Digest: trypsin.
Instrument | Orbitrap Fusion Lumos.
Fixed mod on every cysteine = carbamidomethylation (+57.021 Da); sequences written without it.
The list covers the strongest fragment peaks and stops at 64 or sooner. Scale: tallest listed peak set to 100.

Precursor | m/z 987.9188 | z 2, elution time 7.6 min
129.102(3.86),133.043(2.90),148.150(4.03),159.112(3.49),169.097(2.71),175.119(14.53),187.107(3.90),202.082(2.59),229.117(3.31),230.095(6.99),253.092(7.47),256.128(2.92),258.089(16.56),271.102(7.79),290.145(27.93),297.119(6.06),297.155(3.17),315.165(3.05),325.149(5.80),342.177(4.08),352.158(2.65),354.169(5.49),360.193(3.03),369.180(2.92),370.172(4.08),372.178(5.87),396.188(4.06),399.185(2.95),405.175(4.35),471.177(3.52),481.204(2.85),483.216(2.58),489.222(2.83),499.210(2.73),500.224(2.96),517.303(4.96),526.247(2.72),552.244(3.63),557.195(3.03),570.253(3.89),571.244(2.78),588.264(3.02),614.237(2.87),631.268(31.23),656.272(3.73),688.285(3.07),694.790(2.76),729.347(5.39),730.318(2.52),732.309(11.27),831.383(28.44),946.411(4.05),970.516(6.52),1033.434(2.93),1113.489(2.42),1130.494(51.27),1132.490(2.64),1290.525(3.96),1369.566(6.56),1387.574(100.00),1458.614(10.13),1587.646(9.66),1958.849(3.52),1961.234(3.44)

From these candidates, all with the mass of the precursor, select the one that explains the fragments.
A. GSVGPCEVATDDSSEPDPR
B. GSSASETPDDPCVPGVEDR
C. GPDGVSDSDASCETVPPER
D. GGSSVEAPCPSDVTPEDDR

The answer is D, GGSSVEAPCPSDVTPEDDR.

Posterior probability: 0.99
Ion assignments:
133.043 → imm(C(cam))
159.112 → int(SV-CO)
169.097 → int(AP)
175.119 → y_1
187.107 → int(SV)
202.082 → b_3
229.117 → int(VE)
230.095 → int(PC-CO)
258.089 → int(PC)
271.102 → b_4-H2O
290.145 → y_2
370.172 → b_5-H2O
399.185 → int(PSDV)
405.175 → y_3
499.210 → b_6-H2O
570.253 → b_7-H2O
588.264 → b_7
614.237 → y_5-NH3
631.268 → y_5
656.272 → int(PCPSDV)
732.309 → y_6
831.383 → y_7
946.411 → y_8
1033.434 → y_9
1130.494 → y_10
1290.525 → y_11
1369.566 → y_12-H2O
1387.574 → y_12
1458.614 → y_13
1587.646 → y_14